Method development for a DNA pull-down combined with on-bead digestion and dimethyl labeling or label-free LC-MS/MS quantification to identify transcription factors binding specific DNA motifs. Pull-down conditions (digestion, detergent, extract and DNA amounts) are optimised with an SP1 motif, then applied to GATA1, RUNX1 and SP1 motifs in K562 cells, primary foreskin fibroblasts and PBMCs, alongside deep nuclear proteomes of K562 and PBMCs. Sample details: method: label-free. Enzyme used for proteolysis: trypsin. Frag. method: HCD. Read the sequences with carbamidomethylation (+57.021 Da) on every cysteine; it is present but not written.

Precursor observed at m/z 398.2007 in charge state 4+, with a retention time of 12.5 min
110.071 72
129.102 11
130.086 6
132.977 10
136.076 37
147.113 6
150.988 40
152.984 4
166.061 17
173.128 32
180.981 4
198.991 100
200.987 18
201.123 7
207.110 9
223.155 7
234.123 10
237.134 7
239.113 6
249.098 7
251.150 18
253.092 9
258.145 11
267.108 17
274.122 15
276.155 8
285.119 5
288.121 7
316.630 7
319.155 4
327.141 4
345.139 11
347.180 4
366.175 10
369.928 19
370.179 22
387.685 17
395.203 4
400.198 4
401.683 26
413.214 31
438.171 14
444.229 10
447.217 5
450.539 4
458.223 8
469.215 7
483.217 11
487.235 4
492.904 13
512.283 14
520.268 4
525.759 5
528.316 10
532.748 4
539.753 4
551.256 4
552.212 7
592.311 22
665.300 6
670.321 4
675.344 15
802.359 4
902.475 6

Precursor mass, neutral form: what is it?
1588.774 Da, calculated as (m/z − 1.00728) × 4.

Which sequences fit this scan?
#1 IHDGQHGGIYVHEK - 0.99

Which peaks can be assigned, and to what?
110.071 -> imm H | 136.076 -> imm Y | 413.214 -> y3 | 401.683 -> b8^2 | 370.179 -> y13^4 13C | 369.928 -> y13^4 | 251.150 -> b2 | 675.344 -> y5 | 438.171 -> HDGQ internal | 512.283 -> y4 | 492.904 -> y13^3 | 258.145 -> y2-H2O | 129.102 -> y1-H2O | 366.175 -> b3 | 207.110 -> y3^2 | 458.223 -> b9^2 | 276.155 -> y2 | 223.155 -> a2 | 147.113 -> y1 | 130.086 -> y1-NH3 | 902.475 -> y8 | 447.217 -> y12^3 | 400.198 -> YVH internal | 520.268 -> y9^2 | 395.203 -> y3-H2O | 347.180 -> y9^3 | 539.753 -> b10^2 | 551.256 -> b5 | 802.359 -> b8 | 670.321 -> y12^2